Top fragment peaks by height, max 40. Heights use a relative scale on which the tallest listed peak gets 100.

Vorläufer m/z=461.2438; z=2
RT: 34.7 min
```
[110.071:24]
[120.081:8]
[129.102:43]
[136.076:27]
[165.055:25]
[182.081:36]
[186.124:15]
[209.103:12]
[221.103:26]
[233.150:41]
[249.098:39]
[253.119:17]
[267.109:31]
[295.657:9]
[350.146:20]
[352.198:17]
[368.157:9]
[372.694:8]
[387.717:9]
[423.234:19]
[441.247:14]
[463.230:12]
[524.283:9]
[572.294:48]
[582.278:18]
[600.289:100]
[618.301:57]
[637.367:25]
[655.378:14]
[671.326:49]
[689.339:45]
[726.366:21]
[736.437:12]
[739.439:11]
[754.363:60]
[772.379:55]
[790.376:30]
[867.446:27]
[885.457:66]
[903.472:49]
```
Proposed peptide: EHTLHATL (0.99)
Modified residues: none; Formula: C40H64N12O13; Precursor mass error: +1.6 ppm; Matched intensity: 51%; Protein: Nephrocystin-4 (NPHP4, O75161); Location: 978-985; Protein's organism: Homo sapiens; Precursor neutral mass: 920.473 Da; Stretches of unproven order: E1-H2, T7-L8
What each peak is:
```
[110.071:24] "Imm-H"
[120.081:8] "unknown"
[129.102:43] "unknown"
[136.076:27] "unknown"
[165.055:25] "unknown"
[182.081:36] "unknown"
[186.124:15] "unknown"
[209.103:12] "internal-HA"
[221.103:26] "unknown"
[233.150:41] "y2"
[249.098:39] "b2-H2O"
[253.119:17] "unknown"
[267.109:31] "b2"
[295.657:9] "unknown"
[350.146:20] "b3-H2O"
[352.198:17] "internal-HTL"
[368.157:9] "b3"
[372.694:8] "unknown"
[387.717:9] "y7-H2O++"
[423.234:19] "y4-H2O"
[441.247:14] "y4"
[463.230:12] "b4-H2O"
[524.283:9] "unknown"
[572.294:48] "unknown"
[582.278:18] "unknown"
[600.289:100] "b5-H2O"
[618.301:57] "b5"
[637.367:25] "y6-H2O"
[655.378:14] "y6"
[671.326:49] "b6-H2O"
[689.339:45] "b6"
[726.366:21] "unknown"
[736.437:12] "unknown"
[739.439:11] "unknown"
[754.363:60] "unknown"
[772.379:55] "b7-H2O"
[790.376:30] "unknown"
[867.446:27] "unknown"
[885.457:66] "unknown"
[903.472:49] "unknown"
```

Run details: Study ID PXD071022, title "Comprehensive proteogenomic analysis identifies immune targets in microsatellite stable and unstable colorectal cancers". Sample organism: Homo sapiens. Experimental condition: material: primary tumor tissue (colon); clinical group: colorectal adenocarcinoma; extract: HLA class I peptides (W6/32 immunoprecipitation). The samples were not digested with a protease. Source instrument: Orbitrap Ascend.